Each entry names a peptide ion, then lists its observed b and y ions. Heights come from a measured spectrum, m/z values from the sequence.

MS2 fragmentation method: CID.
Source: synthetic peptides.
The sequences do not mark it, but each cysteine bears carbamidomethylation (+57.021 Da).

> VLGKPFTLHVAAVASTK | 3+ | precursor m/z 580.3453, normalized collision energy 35
213.160=7% (b2)
248.160=1% (y2)
270.181=1% (b3)
335.193=3% (y3)
398.276=3% (b4)
406.230=4% (y4)
442.253=21% (y9 2+)
495.329=1% (b5)
497.298=33% (b9 2+)
498.795=3% (y10 2+)
505.298=5% (y5)
546.832=47% (b10 2+)
549.319=3% (y11 2+)
617.869=6% (b12 2+)
622.854=1% (y12 2+)
642.397=1% (b6)
647.372=54% (y7)
667.403=6% (b13 2+)
671.380=99% (y13 2+)
702.922=8% (b14 2+)
735.427=4% (y14 2+)
743.445=2% (b7)
746.441=37% (y8)
763.938=100% (y15 2+)
796.962=2% (b16 2+)
820.480=10% (y16 2+)
856.529=20% (b8)
883.500=7% (y9)
993.588=2% (b9)
996.584=2% (y10)
1341.753=1% (y13)

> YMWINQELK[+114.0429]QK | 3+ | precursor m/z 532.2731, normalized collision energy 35
275.171=1% (y2)
295.111=8% (b2)
444.251=1% (y6 2+)
481.190=4% (b3)
501.272=6% (y7 2+)
517.309=7% (y3)
557.814=6% (y8 2+)
594.274=4% (b4)
630.393=6% (y4)
650.854=100% (y9 2+)
708.317=2% (b5)
716.374=8% (y10 2+)
759.436=2% (y5)
965.419=1% (b7)
1001.537=1% (y7)

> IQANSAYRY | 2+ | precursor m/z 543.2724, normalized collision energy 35
182.081=1% (y1)
242.150=36% (b2)
313.187=11% (b3)
338.182=8% (y2)
427.230=5% (b4)
452.735=23% (b8 2+)
486.730=13% (y8 2+)
501.246=13% (y3)
514.262=3% (b5)
572.283=11% (y4)
585.299=3% (b6)
659.315=12% (y5)
748.362=2% (b7)
773.358=21% (y6)
844.395=100% (y7)
904.464=2% (b8)
972.453=3% (y8)